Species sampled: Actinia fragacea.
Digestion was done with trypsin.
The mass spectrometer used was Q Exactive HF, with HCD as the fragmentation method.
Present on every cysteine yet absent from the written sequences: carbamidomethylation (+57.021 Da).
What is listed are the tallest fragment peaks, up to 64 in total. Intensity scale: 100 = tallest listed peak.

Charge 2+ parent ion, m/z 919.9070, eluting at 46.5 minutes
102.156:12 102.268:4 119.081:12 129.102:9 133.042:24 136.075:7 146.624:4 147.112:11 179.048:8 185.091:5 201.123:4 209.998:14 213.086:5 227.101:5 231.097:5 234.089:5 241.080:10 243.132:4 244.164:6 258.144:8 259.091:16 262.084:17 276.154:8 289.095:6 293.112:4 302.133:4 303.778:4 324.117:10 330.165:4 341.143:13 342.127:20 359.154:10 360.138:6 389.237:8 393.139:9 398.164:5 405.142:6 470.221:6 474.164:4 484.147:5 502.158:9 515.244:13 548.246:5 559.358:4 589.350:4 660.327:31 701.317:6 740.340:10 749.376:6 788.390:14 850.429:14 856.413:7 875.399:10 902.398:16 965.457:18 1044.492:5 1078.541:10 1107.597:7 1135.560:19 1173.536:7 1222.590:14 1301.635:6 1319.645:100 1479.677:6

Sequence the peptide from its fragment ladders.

Given a precursor m/z of 919.9070 and a charge of 2+, the neutral mass equals 1837.799 Da.

y-ion ladder, read starting at the C-terminus, from H2O plus a proton (19.018):
y1 147.112: +128.094 = K
y2 276.154: +129.042 = E
y3 389.237: +113.083 = L/I
y5 589.350: +200.113 = a gap consistent with L/I + S, or T + V
y6 749.376: +160.026 = C(+57.02)
y7 850.429: +101.053 = T
y8 965.457: +115.028 = D
y9 1078.541: +113.084 = L/I
y10 1135.560: +57.019 = G
y11 1222.590: +87.030 = S
y12 1319.645: +97.055 = P
y13 1479.677: +160.032 = C(+57.02)
Spacing between the final y ion and MH+: 359.13 = an open gap

Here is the b series, read from the N-terminus and starting from a proton (1.007):
b2 259.091: +258.084 = tentatively E + E
b3 360.138: +101.047 = T

What the steps support is [258.084]TCPSGLDTC[200.113]LEK; they leave the rest open. Read L as L or I.

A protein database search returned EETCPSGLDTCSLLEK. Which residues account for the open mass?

258.084 = EE (calculated 258.085)
200.113 = SL (calculated 200.116)
The peptide's calculated mass is 1837.807 Da.

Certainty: 99%
Matched peaks: 1319.645 = y12, 660.327 = y12 2+, 133.042 = imm. C(cam), 342.127 = b3-H2O, 1135.560 = y10, 965.457 = y8, 262.084 = internal TC, 259.091 = b2, 1222.590 = y11, 850.429 = y7, 147.112 = y1, 740.340 = y13 2+, 241.080 = b2-H2O, 1078.541 = y9, 502.158 = b4-H2O, 129.102 = y1-H2O, 389.237 = y3, 258.144 = y2-H2O, 276.154 = y2, 1479.677 = y13, 1301.635 = y12-H2O, 360.138 = b3, 749.376 = y6, 470.221 = internal PSGLD, 234.089 = internal TC-CO, 185.091 = internal PS, 231.097 = a2, 330.165 = internal LDT, 589.350 = y5, 243.132 = internal LE, 201.123 = internal SL